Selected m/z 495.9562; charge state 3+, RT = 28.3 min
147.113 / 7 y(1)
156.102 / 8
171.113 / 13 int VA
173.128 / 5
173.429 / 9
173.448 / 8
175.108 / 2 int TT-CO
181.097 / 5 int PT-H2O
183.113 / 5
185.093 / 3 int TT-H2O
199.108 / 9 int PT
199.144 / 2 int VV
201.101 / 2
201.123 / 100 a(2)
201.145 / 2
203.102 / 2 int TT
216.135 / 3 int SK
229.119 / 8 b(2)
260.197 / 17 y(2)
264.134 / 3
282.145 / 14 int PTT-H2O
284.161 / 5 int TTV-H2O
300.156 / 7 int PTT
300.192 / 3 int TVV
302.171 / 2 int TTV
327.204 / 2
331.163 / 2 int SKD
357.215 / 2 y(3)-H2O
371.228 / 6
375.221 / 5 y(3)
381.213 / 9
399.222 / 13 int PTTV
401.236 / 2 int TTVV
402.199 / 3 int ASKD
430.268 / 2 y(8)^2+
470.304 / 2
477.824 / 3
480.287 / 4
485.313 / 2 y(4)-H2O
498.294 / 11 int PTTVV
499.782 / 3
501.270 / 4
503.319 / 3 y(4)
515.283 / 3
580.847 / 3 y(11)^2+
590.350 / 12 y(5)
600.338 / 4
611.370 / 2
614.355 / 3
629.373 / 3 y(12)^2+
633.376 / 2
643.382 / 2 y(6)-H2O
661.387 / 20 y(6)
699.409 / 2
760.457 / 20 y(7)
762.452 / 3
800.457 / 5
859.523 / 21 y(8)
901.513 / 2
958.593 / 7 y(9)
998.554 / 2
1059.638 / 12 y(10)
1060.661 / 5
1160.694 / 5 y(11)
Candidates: {"DIPTTVVVASKDLK": "99%"}
Mods: none | Precursor error: +1.2 ppm | Intensity explained: 77% | Backbone bonds with an ion: 12 of 13 | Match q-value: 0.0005 | From protein: Glycerol-3-phosphate dehydrogenase [NAD(P)+] (gpsA, Q182W5) | Residues: 148-161

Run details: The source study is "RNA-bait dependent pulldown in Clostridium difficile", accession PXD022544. Sample from Clostridioides difficile 630. Sample details: strain: 630; material: cell lysate; extract: RNA-bait pull-down eluate (streptavidin beads). Digestion of the proteins employed trypsin. Peptides were fragmented with HCD and the spectra were recorded on Orbitrap Fusion.